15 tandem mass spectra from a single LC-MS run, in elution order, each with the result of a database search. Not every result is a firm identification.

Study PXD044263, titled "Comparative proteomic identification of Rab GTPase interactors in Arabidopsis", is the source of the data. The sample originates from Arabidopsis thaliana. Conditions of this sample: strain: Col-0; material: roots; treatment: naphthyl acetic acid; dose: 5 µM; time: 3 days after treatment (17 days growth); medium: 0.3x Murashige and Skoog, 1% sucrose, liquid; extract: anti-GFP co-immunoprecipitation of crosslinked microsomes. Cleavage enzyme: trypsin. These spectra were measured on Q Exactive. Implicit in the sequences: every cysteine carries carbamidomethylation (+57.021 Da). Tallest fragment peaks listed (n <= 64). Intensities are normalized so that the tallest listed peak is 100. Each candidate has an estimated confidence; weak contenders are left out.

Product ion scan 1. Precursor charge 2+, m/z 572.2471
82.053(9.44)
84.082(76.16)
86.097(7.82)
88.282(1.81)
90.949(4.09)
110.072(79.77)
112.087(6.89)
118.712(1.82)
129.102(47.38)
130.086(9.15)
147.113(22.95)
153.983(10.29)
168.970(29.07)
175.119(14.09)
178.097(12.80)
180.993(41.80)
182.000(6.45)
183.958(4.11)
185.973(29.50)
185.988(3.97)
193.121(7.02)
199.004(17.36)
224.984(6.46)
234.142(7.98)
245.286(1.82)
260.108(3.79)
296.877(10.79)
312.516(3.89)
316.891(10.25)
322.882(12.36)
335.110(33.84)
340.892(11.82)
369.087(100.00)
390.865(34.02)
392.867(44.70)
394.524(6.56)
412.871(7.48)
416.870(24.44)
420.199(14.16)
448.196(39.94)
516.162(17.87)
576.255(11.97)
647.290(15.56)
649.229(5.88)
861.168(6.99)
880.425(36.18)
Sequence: none found

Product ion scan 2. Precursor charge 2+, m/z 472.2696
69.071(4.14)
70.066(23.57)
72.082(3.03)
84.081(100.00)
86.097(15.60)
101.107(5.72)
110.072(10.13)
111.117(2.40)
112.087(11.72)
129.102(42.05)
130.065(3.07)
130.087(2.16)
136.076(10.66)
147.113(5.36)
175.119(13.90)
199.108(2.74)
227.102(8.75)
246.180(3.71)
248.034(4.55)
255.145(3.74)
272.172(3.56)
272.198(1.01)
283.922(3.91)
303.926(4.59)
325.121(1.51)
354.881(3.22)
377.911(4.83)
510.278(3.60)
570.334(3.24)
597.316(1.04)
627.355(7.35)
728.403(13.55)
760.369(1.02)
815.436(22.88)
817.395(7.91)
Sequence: KSTQKSHK (prob. 0.90)
Fragment assignments:
y1	147.113
y5	627.355
y6	728.403
y7	815.436
y1-H2O	129.102
y1-NH3	130.087
b2-NH3	199.108
a1	101.107
imm K-NH3	84.081
imm H	110.072

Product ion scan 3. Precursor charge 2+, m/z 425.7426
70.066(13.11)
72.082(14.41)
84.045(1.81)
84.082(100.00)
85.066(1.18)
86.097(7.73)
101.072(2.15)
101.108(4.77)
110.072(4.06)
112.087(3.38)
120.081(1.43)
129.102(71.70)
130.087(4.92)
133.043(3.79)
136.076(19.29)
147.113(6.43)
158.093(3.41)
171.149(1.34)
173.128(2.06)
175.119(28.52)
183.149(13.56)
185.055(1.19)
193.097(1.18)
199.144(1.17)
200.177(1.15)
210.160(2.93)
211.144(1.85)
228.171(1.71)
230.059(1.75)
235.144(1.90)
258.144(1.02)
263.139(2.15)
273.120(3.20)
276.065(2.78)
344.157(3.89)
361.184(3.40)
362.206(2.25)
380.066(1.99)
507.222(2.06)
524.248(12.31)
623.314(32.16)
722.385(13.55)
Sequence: KVVYADR (prob. 0.99)
Fragment assignments:
y1	175.119
y3	361.184
y4	524.248
y5	623.314
y6	722.385
b2	228.171
y1-NH3	158.093
y2-NH3	273.120
y3-NH3	344.157
y4-NH3	507.222
b2-H2O	210.160
b2-NH3	211.144
a1	101.108
a2	200.177
VVY internal	362.206
imm V	72.082
imm K-NH3	84.082
imm R-NH3	112.087
imm Y	136.076

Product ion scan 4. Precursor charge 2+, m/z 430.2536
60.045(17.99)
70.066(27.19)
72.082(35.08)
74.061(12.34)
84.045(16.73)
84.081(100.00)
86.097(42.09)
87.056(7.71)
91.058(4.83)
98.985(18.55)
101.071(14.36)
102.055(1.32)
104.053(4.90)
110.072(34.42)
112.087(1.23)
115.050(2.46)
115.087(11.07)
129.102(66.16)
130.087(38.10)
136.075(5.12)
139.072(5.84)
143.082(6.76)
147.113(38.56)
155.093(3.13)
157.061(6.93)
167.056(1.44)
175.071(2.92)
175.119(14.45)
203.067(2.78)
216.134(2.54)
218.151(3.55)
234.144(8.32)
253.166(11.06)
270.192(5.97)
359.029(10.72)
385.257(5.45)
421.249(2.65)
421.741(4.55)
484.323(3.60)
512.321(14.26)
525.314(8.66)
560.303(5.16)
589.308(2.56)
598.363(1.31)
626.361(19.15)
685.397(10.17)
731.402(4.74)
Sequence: KWLPTSK (prob. 0.55); IRLENSK (prob. 0.15)
The fragments do not clearly separate these candidates.
Fragment assignments (best match):
y1	147.113
y2	234.144
y6	731.402
b4	525.314
b5	626.361
y1-H2O	129.102
y1-NH3	130.087
y2-H2O	216.134
a5	598.363
p-H2O^2+	421.249
p-NH3^2+	421.741
imm S	60.045
imm P	70.066
imm T	74.061
imm K-NH3	84.081
imm L/I	86.097

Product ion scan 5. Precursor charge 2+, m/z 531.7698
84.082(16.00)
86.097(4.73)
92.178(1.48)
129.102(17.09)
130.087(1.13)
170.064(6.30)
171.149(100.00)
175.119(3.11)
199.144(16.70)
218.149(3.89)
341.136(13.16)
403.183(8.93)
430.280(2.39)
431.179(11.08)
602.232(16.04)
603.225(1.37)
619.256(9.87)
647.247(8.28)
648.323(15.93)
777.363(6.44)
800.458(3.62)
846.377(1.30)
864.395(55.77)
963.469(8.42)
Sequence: VVESDKEEK (prob. 0.70)
Fragment assignments:
y5	648.323
y7	864.395
y8	963.469
b2	199.144
y1-H2O	129.102
y1-NH3	130.087
y7-H2O	846.377
a2	171.149
VESD internal	431.179
imm K-NH3	84.082

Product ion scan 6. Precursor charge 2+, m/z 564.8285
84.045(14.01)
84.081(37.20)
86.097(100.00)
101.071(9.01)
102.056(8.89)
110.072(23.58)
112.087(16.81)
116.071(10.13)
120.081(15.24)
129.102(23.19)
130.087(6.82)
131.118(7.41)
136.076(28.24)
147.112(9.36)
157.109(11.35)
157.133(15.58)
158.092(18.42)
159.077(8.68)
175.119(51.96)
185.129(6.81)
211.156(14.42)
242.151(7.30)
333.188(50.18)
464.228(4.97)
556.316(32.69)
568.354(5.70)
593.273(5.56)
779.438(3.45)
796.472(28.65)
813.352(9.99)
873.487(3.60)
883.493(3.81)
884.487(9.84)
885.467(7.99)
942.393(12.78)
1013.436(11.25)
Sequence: RVQIALDSAR (prob. 0.99)
Fragment assignments:
y1	175.119
y3	333.188
y8	873.487
b5	568.354
b7	796.472
b8	883.493
y1-H2O	157.109
y1-NH3	158.092
b7-NH3	779.438
p-NH3^2+	556.316
SA internal	159.077
QI internal	242.151
imm Q-NH3	84.045
imm L/I	86.097
imm Q	101.071
imm R-NH3	112.087
Probable co-eluting peptide: IAEGYEMASR [z=2] - b2 185.129, y4 464.228, y5 593.273, y7 813.352, y8 942.393, y9 1013.436

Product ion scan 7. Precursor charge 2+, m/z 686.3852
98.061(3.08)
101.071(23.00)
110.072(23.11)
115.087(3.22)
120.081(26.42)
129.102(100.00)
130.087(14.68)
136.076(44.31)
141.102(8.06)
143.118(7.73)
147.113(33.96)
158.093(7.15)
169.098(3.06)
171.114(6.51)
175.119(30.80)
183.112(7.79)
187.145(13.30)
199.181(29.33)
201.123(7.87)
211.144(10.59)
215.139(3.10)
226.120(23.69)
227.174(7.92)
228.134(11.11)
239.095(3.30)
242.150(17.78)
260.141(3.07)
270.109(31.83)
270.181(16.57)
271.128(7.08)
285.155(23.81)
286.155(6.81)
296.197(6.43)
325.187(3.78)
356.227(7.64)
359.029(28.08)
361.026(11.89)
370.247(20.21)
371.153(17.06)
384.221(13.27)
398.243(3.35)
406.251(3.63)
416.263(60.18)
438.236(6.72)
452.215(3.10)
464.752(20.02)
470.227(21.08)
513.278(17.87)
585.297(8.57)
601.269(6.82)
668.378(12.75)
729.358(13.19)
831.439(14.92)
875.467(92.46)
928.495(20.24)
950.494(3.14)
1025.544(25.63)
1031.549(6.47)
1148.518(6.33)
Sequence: VGIAGVPGDTVMKK (prob. 0.90)
Fragment assignments:
y1	147.113
y3	406.251
y8	875.467
y8^2+	438.236
y10	1031.549
b3	270.181
b5	398.243
y1-NH3	130.087
a2	129.102
a5	370.247
AGV internal	228.134
GIA internal	242.150
PGD internal	270.109
AGVP internal	325.187
PGDT internal	371.153
PGDTV internal	470.227
PGDTVM internal	601.269

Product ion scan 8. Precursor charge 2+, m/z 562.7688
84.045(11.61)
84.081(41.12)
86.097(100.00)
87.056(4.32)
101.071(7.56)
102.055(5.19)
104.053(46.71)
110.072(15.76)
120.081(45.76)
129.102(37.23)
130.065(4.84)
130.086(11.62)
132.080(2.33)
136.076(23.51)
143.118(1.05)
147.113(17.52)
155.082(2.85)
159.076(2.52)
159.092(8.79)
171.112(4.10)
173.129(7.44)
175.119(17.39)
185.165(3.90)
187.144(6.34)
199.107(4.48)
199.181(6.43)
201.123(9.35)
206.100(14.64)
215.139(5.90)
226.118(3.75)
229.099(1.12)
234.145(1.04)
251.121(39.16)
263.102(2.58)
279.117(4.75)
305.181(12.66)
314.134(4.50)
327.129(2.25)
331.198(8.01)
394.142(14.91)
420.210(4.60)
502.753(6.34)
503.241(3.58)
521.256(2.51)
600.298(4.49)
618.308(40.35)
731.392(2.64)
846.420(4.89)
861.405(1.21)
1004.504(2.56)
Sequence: MFDIPTDGTK (prob. 0.99)
Fragment assignments:
y1	147.113
y3	305.181
y4	420.210
y5	521.256
y6	618.308
y7	731.392
y8	846.420
b2	279.117
b3	394.142
y1-H2O	129.102
y1-NH3	130.086
y5-H2O	503.241
y6-H2O	600.298
a2	251.121
GT internal	159.076
PT-CO internal	171.112
PT internal	199.107
FD internal	263.102
PTD internal	314.134
imm K-NH3	84.081
imm L/I	86.097
imm M	104.053
imm F	120.081

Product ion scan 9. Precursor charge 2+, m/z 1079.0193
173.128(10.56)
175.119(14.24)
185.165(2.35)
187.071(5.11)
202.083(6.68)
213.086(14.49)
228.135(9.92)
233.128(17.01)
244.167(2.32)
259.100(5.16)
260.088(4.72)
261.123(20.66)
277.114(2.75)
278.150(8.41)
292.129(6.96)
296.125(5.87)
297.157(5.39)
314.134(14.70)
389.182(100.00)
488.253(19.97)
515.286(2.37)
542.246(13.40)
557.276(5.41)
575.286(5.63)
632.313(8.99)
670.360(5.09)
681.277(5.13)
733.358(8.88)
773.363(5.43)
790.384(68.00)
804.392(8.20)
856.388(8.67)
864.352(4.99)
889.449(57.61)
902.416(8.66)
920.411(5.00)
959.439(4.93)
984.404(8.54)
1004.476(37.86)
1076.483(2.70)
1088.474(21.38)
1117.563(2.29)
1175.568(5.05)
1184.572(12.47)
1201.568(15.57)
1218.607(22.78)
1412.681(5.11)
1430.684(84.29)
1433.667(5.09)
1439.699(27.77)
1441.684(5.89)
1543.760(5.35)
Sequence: SGFEPSIPSAPPADLQEQMR (prob. 0.50)
Fragment assignments:
y1	175.119
y6	804.392
y10	1184.572
y13	1439.699
b3	292.129
b9	902.416

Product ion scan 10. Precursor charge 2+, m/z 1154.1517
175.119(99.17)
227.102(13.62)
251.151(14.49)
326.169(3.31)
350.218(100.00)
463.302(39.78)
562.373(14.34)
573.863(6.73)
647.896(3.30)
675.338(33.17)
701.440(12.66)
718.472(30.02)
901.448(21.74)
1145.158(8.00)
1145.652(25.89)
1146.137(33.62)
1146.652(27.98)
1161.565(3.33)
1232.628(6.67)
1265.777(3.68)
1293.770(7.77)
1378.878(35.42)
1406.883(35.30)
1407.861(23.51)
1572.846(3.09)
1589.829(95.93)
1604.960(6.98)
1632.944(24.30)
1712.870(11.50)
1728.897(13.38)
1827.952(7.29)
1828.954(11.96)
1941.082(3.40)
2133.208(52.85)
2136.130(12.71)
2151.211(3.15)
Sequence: VLHLVRPFLAFLPEVQSADR (prob. 0.99)
Fragment assignments:
y1	175.119
y6	675.338
y8	901.448
y11	1232.628
y14	1589.829
b3	350.218
b4	463.302
b5	562.373
b6	718.472
b10^2+	573.863
b11	1293.770
b12	1406.883
b14	1632.944
b19	2133.208
y15-NH3	1728.897
y16-NH3	1827.952
y17-NH3	1941.082
b6-NH3	701.440
a12	1378.878
a14	1604.960
p-H2O^2+	1145.158
p-NH3^2+	1145.652
PE internal	227.102
LH internal	251.151
PEV internal	326.169
y16-NH3 iso1	1828.954

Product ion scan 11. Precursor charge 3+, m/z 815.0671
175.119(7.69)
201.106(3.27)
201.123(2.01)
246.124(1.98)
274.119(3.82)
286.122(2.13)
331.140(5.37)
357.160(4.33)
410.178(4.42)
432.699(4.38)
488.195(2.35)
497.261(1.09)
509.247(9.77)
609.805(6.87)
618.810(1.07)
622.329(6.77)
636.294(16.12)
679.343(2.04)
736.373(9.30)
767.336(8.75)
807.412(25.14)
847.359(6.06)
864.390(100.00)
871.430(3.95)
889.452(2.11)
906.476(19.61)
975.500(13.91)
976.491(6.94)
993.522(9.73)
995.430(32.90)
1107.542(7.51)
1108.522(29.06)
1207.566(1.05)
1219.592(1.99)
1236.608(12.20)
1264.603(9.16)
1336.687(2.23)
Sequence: NTHGVLNAVSWGVLMPMGAMMAR (prob. 0.99)
Fragment assignments:
y1	175.119
y6	636.294
y7	767.336
y8	864.390
y8^2+	432.699
y9	995.430
y10	1108.522
y12	1264.603
b4	410.178
b5	509.247
b6	622.329
b7	736.373
b8	807.412
b9	906.476
b10	993.522
b10^2+	497.261
b12	1236.608
b12^2+	618.810
y8-NH3	847.359
b5-H2O^2+	246.124
b9-NH3	889.452
b10-H2O	975.500
b10-NH3	976.491
b12-NH3	1219.592
b12-H2O^2+	609.805
SW internal	274.119
PMG internal	286.122
SWG internal	331.140
PMGA internal	357.160

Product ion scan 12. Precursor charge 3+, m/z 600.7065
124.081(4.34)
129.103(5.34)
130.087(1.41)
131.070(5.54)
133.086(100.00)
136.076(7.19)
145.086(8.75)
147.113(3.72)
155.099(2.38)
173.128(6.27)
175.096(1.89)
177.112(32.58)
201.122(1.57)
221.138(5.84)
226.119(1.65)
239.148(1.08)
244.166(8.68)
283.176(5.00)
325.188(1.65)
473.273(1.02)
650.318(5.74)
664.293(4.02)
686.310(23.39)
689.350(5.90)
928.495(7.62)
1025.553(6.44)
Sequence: unassigned

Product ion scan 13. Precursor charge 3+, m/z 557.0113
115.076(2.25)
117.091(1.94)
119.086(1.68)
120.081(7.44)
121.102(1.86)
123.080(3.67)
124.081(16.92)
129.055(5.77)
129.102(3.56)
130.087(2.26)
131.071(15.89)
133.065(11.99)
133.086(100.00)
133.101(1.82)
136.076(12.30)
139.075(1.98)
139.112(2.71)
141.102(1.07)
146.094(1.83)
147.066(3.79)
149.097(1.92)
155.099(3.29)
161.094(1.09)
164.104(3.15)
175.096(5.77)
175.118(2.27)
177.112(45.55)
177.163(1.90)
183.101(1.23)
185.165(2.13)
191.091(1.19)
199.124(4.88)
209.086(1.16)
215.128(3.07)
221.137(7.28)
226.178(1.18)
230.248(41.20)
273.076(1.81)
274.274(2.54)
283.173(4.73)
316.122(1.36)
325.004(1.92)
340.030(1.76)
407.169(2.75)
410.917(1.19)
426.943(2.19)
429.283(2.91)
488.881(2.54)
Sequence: no confident match

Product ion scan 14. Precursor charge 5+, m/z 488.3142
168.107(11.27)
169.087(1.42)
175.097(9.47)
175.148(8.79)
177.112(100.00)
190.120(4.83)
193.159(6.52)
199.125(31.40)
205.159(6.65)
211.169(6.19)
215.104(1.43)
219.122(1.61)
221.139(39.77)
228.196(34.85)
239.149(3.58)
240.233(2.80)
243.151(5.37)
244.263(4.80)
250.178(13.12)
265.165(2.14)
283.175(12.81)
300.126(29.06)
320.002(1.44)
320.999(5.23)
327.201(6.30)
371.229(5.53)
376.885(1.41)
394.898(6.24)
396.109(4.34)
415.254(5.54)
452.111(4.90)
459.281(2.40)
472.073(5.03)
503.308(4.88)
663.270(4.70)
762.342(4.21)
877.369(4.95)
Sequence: unassigned

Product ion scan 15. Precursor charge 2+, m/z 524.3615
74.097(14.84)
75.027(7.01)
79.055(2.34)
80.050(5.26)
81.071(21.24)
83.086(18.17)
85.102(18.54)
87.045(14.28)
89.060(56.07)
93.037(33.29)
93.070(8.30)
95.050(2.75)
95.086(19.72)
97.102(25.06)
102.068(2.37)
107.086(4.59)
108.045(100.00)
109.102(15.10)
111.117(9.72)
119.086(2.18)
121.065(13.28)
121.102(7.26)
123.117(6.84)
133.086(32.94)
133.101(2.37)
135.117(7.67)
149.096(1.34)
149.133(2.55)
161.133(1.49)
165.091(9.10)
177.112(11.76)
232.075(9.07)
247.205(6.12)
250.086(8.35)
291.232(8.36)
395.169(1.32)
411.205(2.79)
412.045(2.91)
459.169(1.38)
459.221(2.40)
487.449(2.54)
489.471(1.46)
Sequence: unassigned